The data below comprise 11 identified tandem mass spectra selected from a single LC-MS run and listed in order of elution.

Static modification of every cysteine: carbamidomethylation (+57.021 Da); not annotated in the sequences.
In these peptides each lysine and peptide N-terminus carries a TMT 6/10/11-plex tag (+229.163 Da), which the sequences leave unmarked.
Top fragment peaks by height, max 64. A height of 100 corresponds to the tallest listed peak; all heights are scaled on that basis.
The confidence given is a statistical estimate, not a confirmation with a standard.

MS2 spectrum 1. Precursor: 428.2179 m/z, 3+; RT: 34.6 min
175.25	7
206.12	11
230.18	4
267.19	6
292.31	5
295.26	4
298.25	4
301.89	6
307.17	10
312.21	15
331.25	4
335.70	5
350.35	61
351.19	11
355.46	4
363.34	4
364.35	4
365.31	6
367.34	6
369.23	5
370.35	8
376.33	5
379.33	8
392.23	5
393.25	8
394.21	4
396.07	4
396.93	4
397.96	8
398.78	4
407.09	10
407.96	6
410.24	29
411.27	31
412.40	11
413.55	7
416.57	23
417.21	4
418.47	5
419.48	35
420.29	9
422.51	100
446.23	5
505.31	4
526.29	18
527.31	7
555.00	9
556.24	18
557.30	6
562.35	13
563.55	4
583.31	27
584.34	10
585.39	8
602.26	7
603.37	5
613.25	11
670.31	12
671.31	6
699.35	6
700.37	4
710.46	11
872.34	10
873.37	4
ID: YYNSDVHR, 99%
Theoretical neutral mass: 1281.6305 Da
Interpreted peaks: 422.51 [parent-18^3]; 411.27 [y3]; 526.29 [y4]; 556.24 [b2]; 312.21 [y2]; 670.31 [b3]; 206.12 [y3^2]; 613.25 [y5]; 412.40 [y3 M+1]; 872.34 [b5]; 307.17 [y5^2]; 555.00 [b7^2]; 393.25 [b1]; 379.33 [b4^2]; 527.31 [y4 M+1]; 175.25 [y1]; 557.30 [b2 M+1]; 671.31 [b3 M+1]; 365.31 [a1]

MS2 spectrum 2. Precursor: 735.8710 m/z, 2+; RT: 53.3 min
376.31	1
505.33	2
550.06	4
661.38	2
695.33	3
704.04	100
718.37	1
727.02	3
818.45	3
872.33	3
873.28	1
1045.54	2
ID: CM(+15.99)NSVEEK, 90%
Theoretical neutral mass: 1469.7260 Da
Interpreted peaks: 727.02 [parent-18^2]; 505.33 [y2]; 376.31 [y1]

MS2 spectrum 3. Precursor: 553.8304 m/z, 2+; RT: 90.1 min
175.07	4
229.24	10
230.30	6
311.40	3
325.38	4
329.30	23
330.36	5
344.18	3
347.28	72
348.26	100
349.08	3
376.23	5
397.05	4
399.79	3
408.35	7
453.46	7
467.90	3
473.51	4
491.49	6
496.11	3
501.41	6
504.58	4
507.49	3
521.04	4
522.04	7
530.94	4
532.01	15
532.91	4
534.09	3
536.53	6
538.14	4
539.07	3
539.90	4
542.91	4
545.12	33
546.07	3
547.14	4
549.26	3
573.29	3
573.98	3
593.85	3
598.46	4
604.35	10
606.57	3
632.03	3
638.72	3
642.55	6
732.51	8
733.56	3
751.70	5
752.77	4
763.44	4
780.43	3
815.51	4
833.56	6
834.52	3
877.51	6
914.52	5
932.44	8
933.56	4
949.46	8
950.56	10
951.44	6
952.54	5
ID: NFLQTVR, 90%
Theoretical neutral mass: 1105.6447 Da
Interpreted peaks: 545.12 [parent-18^2]; 604.35 [b3]; 732.51 [b4]; 833.56 [b5]; 491.49 [b2]; 914.52 [b6-18]; 763.44 [y6]; 598.46 [y5-18]; 815.51 [b5-18]; 175.07 [y1]; 733.56 [b4 M+1]; 834.52 [b5 M+1]; 344.18 [b1]

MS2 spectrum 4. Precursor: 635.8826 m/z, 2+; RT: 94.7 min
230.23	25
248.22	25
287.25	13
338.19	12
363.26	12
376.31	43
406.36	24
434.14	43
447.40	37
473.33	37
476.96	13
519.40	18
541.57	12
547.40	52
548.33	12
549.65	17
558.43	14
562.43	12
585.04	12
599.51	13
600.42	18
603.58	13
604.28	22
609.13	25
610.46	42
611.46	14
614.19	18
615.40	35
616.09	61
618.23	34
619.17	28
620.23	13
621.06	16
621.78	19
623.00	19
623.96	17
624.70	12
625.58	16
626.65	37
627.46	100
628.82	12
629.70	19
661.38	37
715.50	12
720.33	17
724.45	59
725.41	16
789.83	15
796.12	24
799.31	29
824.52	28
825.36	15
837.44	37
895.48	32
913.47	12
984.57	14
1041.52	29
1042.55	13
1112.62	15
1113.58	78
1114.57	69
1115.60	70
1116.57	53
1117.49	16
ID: GFINYAK, 99%
Theoretical neutral mass: 1269.7487 Da
Interpreted peaks: 724.45 [y4]; 547.40 [b3]; 376.31 [y1]; 610.46 [y3]; 837.44 [y5]; 661.38 [b4]; 626.65 [parent-18^2]; 447.40 [y2]; 895.48 [b6]; 824.52 [b5]; 406.36 [a2]; 519.40 [a3]; 725.41 [y4 M+1]; 825.36 [b5 M+1]; 611.46 [y3 M+1]; 984.57 [y6]; 287.25 [b1]; 548.33 [b3 M+1]

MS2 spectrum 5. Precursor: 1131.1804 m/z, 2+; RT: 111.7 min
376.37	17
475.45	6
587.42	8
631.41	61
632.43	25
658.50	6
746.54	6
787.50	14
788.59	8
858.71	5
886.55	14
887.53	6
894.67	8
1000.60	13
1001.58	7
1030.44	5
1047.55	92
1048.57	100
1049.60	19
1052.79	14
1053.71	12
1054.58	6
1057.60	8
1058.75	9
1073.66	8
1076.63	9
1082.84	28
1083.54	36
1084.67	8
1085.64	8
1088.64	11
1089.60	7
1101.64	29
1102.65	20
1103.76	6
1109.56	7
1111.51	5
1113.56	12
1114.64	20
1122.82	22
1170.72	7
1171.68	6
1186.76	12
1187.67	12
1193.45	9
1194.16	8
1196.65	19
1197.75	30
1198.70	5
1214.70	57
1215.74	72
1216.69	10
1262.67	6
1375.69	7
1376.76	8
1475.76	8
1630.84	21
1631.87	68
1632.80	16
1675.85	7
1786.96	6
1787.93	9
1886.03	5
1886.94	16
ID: KAEVNTIPGFDGVVK, 99%
Theoretical neutral mass: 2260.3400 Da
Interpreted peaks: 1047.55 [y8]; 631.41 [y4]; 1214.70 [b7]; 1083.54 [b6-18]; 1197.75 [b7-17]; 1101.64 [b6]; 632.43 [y4 M+1]; 1630.84 [b11]; 1102.65 [b6 M+1]; 1196.65 [b7-18]; 376.37 [y1]; 886.55 [b4]; 787.50 [b3]; 1000.60 [b5]; 1186.76 [a7]; 587.42 [b1]; 1073.66 [a6]; 788.59 [b3 M+1]; 1001.58 [b5 M+1]; 1375.69 [y11]; 475.45 [y2]; 658.50 [b2]; 887.53 [b4 M+1]; 746.54 [y5]; 1786.96 [b13]; 1198.70 [b7-17 M+1]; 858.71 [a4]; 1886.03 [b14]

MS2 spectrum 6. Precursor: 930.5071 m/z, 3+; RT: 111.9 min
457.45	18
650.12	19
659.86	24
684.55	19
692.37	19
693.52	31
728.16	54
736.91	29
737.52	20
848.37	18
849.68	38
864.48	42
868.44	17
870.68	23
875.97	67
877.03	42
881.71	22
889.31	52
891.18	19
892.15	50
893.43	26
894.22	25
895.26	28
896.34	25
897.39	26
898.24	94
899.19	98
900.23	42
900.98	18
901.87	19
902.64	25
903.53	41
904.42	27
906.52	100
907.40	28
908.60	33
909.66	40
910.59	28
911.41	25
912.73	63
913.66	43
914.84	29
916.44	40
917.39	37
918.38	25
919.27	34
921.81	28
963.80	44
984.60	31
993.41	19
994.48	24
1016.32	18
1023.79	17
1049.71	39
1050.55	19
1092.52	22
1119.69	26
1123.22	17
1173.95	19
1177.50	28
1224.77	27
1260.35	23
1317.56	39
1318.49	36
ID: KNVLLANSSSPQVEGDFAMAPR, 90%
Theoretical neutral mass: 2788.4947 Da
Interpreted peaks: 899.19 [b13^2]; 963.80 [b14^2]; 864.48 [y8]; 1049.71 [b16^2]; 1317.56 [y12]; 849.68 [b12^2]; 1318.49 [y12 M+1]; 693.52 [b9^2]; 736.91 [b10^2]; 1092.52 [y10]; 684.55 [b2-17 or b9-18^2]; 692.37 [y6]; 650.12 [b8^2]; 993.41 [y9]; 457.45 [b4^2]; 1123.22 [b17^2]

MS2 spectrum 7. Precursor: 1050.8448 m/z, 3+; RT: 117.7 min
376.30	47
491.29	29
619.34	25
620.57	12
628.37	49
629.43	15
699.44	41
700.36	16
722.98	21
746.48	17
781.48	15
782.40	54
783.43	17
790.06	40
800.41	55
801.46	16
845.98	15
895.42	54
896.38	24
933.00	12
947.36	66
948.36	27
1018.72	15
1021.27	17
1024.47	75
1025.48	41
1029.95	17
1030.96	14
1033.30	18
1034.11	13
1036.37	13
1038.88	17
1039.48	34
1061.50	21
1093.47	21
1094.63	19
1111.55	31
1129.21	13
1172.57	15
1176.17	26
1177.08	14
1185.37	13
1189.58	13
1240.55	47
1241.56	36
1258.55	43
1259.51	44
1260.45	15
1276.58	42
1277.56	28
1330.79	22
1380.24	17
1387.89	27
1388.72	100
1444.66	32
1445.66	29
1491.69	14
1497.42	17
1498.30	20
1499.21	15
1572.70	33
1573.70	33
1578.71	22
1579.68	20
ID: SSSQYIESFWQSSQSQNFTAHDK, 99%
Theoretical neutral mass: 3149.5096 Da
Interpreted peaks: 1024.47 [b7]; 947.36 [y6 or y14^2]; 800.41 [y5]; 895.42 [b6]; 782.40 [b5]; 628.37 [y3]; 376.30 [y1]; 1240.55 [b9-18]; 1258.55 [b9]; 1276.58 [y9]; 699.44 [y4]; 1025.48 [b7 M+1]; 790.06 [y12^2]; 1241.56 [b9-18 M+1]; 1572.70 [b11]; 1573.70 [b11 M+1]; 1444.66 [b10]; 1111.55 [b8]; 1445.66 [b10 M+1]; 491.29 [y2 or b3]; 1277.56 [y9 M+1]; 1176.17 [b18^2 or y18-18^2]; 619.34 [b4]; 896.38 [b6 M+1]; 1330.79 [y20^2 or b21^2]; 1578.71 [y12]; 722.98 [b10^2]; 1061.50 [y7]; 1093.47 [b8-18 or b17-18^2]; 1579.68 [y12 M+1]; 746.48 [y11^2]; 801.46 [y5 M+1]; 700.36 [y4 M+1]; 1172.57 [y8-17]; 629.43 [y3 M+1]; 1491.69 [y11]; 1189.58 [y8]; 1185.37 [y18^2]

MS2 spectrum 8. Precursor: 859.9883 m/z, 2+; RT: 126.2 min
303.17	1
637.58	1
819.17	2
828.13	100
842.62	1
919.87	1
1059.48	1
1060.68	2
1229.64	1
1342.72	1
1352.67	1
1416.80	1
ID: M(+15.99)LGLTVSLIQDAGR, 90%
Theoretical neutral mass: 1717.9599 Da
Interpreted peaks: 1060.68 [b8]; 1416.80 [b11]; 303.17 [y3]; 1229.64 [y12]; 1342.72 [y13]

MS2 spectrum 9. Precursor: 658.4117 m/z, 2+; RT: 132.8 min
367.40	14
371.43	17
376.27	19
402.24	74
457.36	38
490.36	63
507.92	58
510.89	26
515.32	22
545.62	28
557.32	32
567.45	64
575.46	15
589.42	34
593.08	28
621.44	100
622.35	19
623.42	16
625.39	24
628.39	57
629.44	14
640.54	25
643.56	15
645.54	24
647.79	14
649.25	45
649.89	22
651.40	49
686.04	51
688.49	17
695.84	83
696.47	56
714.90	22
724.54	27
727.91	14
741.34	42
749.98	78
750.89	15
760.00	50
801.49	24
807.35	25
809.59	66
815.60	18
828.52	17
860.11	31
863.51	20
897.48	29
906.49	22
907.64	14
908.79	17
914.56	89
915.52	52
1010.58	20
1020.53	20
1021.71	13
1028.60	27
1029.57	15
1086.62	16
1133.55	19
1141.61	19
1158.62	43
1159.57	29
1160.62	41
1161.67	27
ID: GDILLSSLIR, 99%
Theoretical neutral mass: 1314.8074 Da
Interpreted peaks: 914.56 [y8]; 402.24 [b2]; 628.39 [b4]; 649.25 [parent-18^2]; 741.34 [b5]; 897.48 [b7-18]; 1028.60 [b8]; 801.49 [y7]; 515.32 [b3]; 1010.58 [b8-18]; 1141.61 [b9]; 828.52 [b6]; 688.49 [y6]; 575.46 [y5]; 629.44 [b4 M+1]

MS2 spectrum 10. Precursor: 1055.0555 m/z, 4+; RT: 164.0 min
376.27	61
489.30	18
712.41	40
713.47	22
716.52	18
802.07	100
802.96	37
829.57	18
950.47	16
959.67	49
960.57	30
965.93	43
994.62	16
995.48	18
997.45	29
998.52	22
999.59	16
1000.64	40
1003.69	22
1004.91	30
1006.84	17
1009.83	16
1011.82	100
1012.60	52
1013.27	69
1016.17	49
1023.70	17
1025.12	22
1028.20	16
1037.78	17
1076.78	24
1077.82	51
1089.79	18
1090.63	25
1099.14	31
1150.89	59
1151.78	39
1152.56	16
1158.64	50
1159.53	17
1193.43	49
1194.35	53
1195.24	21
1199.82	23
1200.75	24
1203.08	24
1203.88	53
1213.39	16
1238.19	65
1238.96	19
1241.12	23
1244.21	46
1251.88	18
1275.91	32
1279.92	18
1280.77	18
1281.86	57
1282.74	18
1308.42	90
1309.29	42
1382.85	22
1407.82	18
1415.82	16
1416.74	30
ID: APISNPGMSEAGNFGGNSFMPANGLTVAQNQVLNLIK, 90%
Theoretical neutral mass: 4216.1815 Da
Interpreted peaks: 1011.82 [y17^2]; 1308.42 [y23^2]; 376.27 [y1]; 1150.89 [y19^2]; 1194.35 [y20^2]; 959.67 [b18^2]; 712.41 [b5]; 997.45 [b8]; 713.47 [b5 M+1]; 998.52 [b8 M+1]; 1089.79 [b20-18^2]; 829.57 [y5]; 716.52 [y4]; 1279.92 [y22^2]; 489.30 [y2]; 950.47 [b18-18^2]; 1415.82 [b27-18^2]

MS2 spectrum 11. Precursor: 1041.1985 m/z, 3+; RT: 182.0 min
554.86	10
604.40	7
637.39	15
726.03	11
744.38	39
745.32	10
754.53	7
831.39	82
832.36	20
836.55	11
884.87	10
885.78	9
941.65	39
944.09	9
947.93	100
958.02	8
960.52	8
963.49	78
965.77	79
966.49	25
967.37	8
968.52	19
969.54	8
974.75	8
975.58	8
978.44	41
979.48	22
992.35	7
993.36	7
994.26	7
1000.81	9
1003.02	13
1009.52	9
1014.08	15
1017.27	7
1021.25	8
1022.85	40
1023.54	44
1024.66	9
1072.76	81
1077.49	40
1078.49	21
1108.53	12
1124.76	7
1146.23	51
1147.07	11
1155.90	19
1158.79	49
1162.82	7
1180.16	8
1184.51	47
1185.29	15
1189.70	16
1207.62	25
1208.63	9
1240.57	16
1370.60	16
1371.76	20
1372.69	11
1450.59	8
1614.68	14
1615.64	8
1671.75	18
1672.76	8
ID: FPYPFQVVYDEGPLYVFSPTEELR, 99%
Theoretical neutral mass: 3120.5687 Da
Interpreted peaks: 831.39 [y7]; 1072.76 [b16^2]; 1146.23 [b17^2]; 978.44 [y8]; 1022.85 [b15^2]; 1077.49 [y9]; 941.65 [b14^2]; 744.38 [y6]; 1207.62 [b8]; 979.48 [y8 M+1]; 1078.49 [y9 M+1]; 832.36 [y7 M+1]; 1671.75 [b12]; 1189.70 [b18^2 or b8-18]; 1240.57 [y10]; 1370.60 [b9]; 1014.08 [b15-18^2]; 637.39 [b3]; 1614.68 [b11]; 1108.53 [b7]; 726.03 [y12^2]; 836.55 [b12^2]; 745.32 [y6 M+1]; 554.86 [b7^2]; 884.87 [b13^2]; 1208.63 [b8 M+1]; 1009.52 [b6]; 1450.59 [y12]; 960.52 [y8-18]; 958.02 [y16^2]; 1672.76 [b12 M+1]; 1615.64 [b11 M+1]; 604.40 [b8^2]; 754.53 [y13^2]; 992.35 [b6-17]

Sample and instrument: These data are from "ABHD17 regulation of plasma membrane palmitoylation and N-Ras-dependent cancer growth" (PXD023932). Source organism: Homo sapiens. OCI-AML3 cells treated with inhibitors and metabolically labelled with 17-octadecynoic acid (17-ODYA); click-chemistry enrichment of palmitoylated proteins, digestion, likely isobaric multiplexing; Orbitrap Fusion/Fusion Lumos LC-MS/MS. The sample: strain: OCI-AML3; material: cells. Enzymatic digestion was performed using trypsin. These are CID spectra. The fragment scans are low resolution (about ±0.5 m/z).